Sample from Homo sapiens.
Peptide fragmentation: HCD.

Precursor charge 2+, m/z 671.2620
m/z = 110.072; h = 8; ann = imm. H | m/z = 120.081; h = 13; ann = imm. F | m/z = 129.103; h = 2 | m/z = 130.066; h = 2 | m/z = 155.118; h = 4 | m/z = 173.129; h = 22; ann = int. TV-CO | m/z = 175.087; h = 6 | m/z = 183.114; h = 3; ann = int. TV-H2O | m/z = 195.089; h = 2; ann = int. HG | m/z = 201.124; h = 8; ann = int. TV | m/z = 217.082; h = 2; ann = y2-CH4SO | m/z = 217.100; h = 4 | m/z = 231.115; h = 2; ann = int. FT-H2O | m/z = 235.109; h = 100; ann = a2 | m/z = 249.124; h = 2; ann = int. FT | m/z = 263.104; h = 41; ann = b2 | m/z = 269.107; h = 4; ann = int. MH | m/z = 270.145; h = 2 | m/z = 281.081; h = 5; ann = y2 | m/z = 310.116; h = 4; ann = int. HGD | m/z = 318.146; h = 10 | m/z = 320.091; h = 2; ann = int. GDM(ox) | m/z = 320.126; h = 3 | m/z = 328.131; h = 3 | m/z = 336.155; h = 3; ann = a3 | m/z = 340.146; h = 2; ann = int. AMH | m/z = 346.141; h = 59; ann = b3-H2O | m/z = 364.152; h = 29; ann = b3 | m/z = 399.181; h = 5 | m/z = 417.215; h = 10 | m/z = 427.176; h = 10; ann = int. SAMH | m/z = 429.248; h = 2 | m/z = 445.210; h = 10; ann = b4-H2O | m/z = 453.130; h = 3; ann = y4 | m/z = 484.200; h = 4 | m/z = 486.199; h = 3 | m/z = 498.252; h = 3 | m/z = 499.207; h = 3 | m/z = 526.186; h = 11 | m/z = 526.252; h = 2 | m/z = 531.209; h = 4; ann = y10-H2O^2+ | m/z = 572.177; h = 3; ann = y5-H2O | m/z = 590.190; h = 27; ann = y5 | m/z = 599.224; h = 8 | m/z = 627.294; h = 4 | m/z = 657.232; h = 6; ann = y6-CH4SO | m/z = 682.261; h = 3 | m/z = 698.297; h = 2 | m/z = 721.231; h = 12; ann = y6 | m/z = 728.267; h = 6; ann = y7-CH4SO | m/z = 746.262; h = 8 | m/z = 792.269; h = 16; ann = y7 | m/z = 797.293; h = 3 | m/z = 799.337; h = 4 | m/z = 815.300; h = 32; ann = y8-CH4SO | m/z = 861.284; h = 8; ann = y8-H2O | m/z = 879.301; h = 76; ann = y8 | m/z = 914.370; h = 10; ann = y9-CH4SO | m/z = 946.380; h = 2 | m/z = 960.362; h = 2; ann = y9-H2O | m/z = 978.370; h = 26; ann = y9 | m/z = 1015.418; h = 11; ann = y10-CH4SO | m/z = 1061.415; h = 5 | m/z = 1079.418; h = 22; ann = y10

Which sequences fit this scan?
DFTVSAMHGDM(ox)D
Confidence: secure

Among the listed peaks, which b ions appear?
b2 and b3.

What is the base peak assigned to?
Ion a2 is the peak at m/z 235.109: the first 2 residues (DF), charge 1+, minus CO.